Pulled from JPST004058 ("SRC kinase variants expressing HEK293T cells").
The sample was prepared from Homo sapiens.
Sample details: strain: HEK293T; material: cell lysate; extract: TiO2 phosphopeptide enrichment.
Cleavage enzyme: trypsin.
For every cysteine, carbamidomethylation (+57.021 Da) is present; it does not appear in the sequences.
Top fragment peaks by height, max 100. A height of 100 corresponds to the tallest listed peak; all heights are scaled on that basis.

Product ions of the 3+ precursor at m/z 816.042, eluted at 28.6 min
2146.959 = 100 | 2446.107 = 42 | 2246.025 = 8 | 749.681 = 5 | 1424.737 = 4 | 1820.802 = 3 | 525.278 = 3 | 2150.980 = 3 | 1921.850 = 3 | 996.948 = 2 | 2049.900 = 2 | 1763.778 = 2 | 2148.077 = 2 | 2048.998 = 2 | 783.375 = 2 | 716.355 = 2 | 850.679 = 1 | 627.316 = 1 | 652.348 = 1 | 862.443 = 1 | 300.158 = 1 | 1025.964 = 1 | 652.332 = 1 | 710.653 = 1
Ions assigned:
y21: 2146.96
precursor: 2446.11
y22: 2246.03
y13: 1424.74
y17: 1820.80
y18: 1921.85
y19++: 996.95
y20: 2049.90
y16: 1763.78
y22-H3PO4: 2148.08
y21-H3PO4: 2049.00
precursor-H3PO4+++: 783.38
y6: 652.35
b3: 300.16
ID: AEVPGATGGDS(+79.97)PHLQPAEPPGEPR
Probability: 90%
Runners-up: none
Formula: C101H157N30O39P
Theoretical neutral mass: 2445.0962 Da
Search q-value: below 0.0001
From protein: Myelin expression factor 2 (MYEF2, Q9P2K5)
Protein positions: 7-30
Taxon: Homo sapiens
Neutral mass: 2445.104 Da